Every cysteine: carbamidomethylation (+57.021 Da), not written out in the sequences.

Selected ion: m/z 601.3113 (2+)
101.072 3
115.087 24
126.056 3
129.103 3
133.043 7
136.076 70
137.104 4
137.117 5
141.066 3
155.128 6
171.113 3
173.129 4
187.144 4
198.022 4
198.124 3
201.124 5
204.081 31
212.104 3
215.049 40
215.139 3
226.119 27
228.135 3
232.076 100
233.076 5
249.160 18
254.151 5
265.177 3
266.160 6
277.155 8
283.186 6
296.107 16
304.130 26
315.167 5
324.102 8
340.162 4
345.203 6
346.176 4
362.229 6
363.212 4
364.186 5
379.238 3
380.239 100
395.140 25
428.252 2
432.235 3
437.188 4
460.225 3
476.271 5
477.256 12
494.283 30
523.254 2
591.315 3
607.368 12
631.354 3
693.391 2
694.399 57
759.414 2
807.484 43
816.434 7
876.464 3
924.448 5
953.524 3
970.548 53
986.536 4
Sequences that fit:
  ACYLSINPQK[Label:13C(6)15N(2)]	very strong
PTMs: a heavy SILAC label on K10
Elemental formula: C46[13C]6H84N12[15N]2O16S
Mass error: +2.3 ppm
Backbone bonds with an ion: 8 of 9
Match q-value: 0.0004
Neutral mass: 1200.608 Da
Peak labels: 155.128 -> y1, 283.186 -> y2, 380.239 -> y3, 494.283 -> y4, 607.368 -> y5, 694.399 -> y6, 807.484 -> y7, 970.548 -> y8, 232.076 -> b2, 395.140 -> b3, 137.117 -> y1-18, 265.177 -> y2-18, 266.160 -> y2-17, 362.229 -> y3-18, 363.212 -> y3-17, 476.271 -> y4-18, 477.256 -> y4-17, 953.524 -> y8-17, 204.081 -> a2, 173.129 -> internal-LS-28, 198.124 -> internal-PQ-28, 201.124 -> internal-LS, 212.104 -> internal-NP, 226.119 -> internal-PQ, 228.135 -> internal-IN, 249.160 -> internal-YL-28, 277.155 -> internal-YL, 296.107 -> internal-CY-28, 315.167 -> internal-SIN, 324.102 -> internal-CY, 340.162 -> internal-NPQ, 346.176 -> internal-YLS-18, 364.186 -> internal-YLS, 428.252 -> internal-LSIN, 437.188 -> internal-CYL, 101.072 -> immonium Q, 133.043 -> immonium C(cam), 136.076 -> immonium Y

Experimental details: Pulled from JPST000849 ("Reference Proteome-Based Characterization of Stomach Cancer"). The specimen is from Homo sapiens. Conditions of this sample: strain: SNU-5; material: cells; health: stomach cancer; fraction: fraction 7. Digested with trypsin. Instrument: Q Exactive (fragmentation by HCD).